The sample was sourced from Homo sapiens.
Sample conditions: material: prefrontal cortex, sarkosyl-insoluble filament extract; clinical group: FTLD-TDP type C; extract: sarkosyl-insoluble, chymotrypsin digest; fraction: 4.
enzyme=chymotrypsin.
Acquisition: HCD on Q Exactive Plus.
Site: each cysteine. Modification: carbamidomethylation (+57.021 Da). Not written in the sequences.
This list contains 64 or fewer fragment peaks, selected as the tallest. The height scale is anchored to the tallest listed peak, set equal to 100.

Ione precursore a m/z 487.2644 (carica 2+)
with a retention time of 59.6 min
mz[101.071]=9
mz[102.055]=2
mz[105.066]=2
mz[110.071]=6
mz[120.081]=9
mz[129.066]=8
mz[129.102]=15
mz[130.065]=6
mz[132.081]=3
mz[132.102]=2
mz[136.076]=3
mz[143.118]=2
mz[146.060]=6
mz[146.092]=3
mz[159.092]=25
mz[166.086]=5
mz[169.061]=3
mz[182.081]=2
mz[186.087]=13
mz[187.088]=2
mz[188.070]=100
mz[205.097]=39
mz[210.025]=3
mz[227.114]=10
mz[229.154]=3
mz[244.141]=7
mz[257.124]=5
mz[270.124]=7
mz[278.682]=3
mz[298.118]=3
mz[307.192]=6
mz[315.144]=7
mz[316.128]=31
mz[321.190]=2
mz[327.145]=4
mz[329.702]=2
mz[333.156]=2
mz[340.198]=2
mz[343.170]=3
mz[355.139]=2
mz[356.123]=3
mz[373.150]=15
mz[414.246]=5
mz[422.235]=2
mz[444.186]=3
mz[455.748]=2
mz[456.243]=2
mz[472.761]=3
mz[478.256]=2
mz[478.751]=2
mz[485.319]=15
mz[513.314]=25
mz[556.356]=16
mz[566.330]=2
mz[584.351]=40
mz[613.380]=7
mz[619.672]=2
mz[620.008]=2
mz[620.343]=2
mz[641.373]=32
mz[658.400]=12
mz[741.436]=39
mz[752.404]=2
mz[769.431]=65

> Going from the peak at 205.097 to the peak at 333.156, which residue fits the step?
Gap: 128.059 | Match: glutamine (Q) | Residue mass: 128.059

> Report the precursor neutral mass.
972.514 Da, which is the difference m/z − 1.00728 multiplied by 2.

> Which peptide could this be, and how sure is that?
SRLGVAGQW, probability 99%

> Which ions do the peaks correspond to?
205.10 [y1], 333.16 [y2], 244.14 [b2], 414.25 [b4], 513.31 [b5], 584.35 [b6], 641.37 [b7], 321.19 [b7++], 769.43 [b8], 187.09 [y1-H2O], 315.14 [y2-H2O], 316.13 [y2-NH3], 373.15 [y3-NH3], 444.19 [y4-NH3], 227.11 [b2-NH3], 340.20 [b3-NH3], 752.40 [b8-NH3], 485.32 [a5], 556.36 [a6], 613.38 [a7], 741.44 [a8], 478.26 [precursor-H2O++], 478.75 [precursor-NH3++], 129.07 [int. AG], 186.09 [int. GQ], 257.12 [int. AGQ], 101.07 [Imm-Q], 159.09 [Imm-W]

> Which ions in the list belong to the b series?
b2, b4, b5, b6, b7 and b8.

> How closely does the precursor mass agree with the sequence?
That is an error of +0.1 ppm, since the calculated m/z is 487.2643.

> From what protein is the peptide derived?
Ubiquitin carboxyl-terminal hydrolase isozyme L1 (UCHL1, P09936), residues 18 to 26.